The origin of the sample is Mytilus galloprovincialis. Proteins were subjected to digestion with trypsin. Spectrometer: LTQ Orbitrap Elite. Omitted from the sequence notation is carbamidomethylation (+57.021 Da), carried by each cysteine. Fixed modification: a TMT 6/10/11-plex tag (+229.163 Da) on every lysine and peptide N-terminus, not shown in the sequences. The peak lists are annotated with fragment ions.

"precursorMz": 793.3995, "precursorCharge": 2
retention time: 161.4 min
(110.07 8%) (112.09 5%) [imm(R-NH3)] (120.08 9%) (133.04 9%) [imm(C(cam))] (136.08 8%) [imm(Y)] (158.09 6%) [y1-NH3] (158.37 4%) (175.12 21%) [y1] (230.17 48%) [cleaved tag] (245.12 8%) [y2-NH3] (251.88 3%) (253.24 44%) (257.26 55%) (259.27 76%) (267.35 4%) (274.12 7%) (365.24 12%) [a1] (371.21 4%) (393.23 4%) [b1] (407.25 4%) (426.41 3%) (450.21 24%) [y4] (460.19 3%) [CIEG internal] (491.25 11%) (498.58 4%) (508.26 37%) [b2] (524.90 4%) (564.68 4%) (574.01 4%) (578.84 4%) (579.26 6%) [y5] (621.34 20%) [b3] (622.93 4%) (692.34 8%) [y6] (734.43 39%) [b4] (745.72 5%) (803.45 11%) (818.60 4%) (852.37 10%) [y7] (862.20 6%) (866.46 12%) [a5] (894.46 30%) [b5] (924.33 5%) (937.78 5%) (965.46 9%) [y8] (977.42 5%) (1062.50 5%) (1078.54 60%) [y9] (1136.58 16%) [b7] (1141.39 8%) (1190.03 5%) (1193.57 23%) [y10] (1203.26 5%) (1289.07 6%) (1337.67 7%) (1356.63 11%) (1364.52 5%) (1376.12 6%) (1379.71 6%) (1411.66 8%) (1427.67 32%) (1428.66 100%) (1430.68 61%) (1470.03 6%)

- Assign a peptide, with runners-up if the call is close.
  YDLLCIEGMSR
Assignment confidence: 99%
Lower-ranked matches: n/a

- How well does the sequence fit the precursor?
  Referenced to the computed m/z of 793.3994, the error is +0.1 ppm.

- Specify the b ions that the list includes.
  b1, b2, b3, b4, b5 and b7.

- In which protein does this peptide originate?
  Phenylalanyl-tRNA synthetase beta chain (MGAL_10B005185, A0A8B6HDM8), residues 62 to 72.

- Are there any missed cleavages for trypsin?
  No.